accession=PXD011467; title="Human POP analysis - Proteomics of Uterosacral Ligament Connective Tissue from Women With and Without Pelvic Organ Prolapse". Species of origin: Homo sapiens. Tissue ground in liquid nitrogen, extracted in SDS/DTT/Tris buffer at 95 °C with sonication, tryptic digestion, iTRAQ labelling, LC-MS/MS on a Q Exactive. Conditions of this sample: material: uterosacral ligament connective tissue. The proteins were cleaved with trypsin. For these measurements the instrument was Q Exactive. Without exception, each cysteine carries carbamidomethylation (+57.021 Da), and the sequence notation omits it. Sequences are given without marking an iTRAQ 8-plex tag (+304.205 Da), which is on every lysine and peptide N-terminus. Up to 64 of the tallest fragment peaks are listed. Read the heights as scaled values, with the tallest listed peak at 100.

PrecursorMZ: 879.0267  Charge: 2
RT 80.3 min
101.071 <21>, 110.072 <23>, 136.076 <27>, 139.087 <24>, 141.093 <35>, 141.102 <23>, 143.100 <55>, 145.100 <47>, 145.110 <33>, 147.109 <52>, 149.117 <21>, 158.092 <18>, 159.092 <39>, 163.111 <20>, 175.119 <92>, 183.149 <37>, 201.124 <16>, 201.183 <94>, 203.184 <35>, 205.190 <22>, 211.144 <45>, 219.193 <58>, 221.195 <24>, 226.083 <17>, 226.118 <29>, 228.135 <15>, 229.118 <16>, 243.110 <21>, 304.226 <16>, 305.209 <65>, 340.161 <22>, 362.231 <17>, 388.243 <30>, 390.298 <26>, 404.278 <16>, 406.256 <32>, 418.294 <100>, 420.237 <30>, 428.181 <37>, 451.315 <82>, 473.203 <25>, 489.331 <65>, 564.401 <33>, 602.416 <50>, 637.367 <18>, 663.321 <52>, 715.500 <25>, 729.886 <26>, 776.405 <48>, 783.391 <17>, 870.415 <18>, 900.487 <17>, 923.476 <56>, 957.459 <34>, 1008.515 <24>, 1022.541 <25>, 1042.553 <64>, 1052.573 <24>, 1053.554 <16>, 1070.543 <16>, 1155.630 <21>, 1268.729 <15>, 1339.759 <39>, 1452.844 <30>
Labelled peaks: 101.071 Q immonium, 158.092 y1-NH3, 175.119 y1, 305.209 cleaved tag, 390.298 a1, 418.294 b1, 489.331 b2, 602.416 b3, 715.500 b4, 1042.553 y9, 1155.630 y10, 1268.729 y11, 1339.759 y12
Sequences that fit:
* IALLPLLQAETDR: 90%
Modifications: only the fixed ones | Elemental formula: C72[13C]7H137N20[15N]O23 | Calculated monoisotopic mass: 1756.0401 Da | Mass error: -0.7 ppm | Intensity explained: 27% | Cleavages seen: 5 of 12 | From protein: NADH dehydrogenase [ubiquinone] 1 alpha subcomplex subunit 13 (NDUFA13, Q9P0J0) | Precursor neutral mass: 1756.039 Da | Order not fixed by the main ion series: P5-D12